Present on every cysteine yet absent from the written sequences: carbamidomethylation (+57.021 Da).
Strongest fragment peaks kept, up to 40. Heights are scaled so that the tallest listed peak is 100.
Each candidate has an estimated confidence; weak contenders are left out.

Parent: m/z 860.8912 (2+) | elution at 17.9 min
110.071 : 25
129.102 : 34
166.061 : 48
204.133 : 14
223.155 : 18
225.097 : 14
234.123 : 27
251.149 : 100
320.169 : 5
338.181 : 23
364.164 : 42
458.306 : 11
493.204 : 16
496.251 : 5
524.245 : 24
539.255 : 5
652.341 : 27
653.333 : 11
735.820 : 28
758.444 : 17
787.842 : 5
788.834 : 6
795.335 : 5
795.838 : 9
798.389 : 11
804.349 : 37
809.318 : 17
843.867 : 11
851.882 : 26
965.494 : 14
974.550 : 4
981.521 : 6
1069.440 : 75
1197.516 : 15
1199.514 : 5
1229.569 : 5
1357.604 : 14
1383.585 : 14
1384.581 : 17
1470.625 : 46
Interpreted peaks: immonium H 110.071; y1-H2O 129.102; y2 204.133; a2 223.155; int(HS) 225.097; b2 251.149; b3-H2O 320.169; b3 338.181; y3 364.164; y4 493.204; a5 496.251; b5 524.245; b6 652.341; y13 2+ 735.820; b14 2+ 787.842; y14-H2O 2+ 795.335; y14-NH3 2+ 795.838; y14 2+ 804.349; y7 809.318; precursor-H2O 2+ 851.882; y9 1069.440; y10 1197.516; b12 1357.604; y12 1383.585; y12 iso1 1384.581; y13 1470.625
Candidate peptides:
- IHSGEKPYGCVECGK (prob. 99%)
Elemental formula: C72H113N21O24S2 | Calculated mass: 1719.7709 Da | Bond coverage: 10 of 14 | From protein: Zinc finger protein 24 (ZNF24, P17028) | Residues: 272-286 | Residues whose order the peaks leave open: G4-E5, P7-Y8, G9-V11

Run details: Source species: Homo sapiens. Sample conditions: extract: whole proteome; method: triplex SILAC (light/medium/heavy), basic reversed-phase fractionation, Q Exactive; silac mix: light lenalidomide 1 uM, medium lenalidomide 10 uM, heavy DMSO; fraction: 15. The proteins had been digested by trypsin. Fragmentation was carried out by HCD.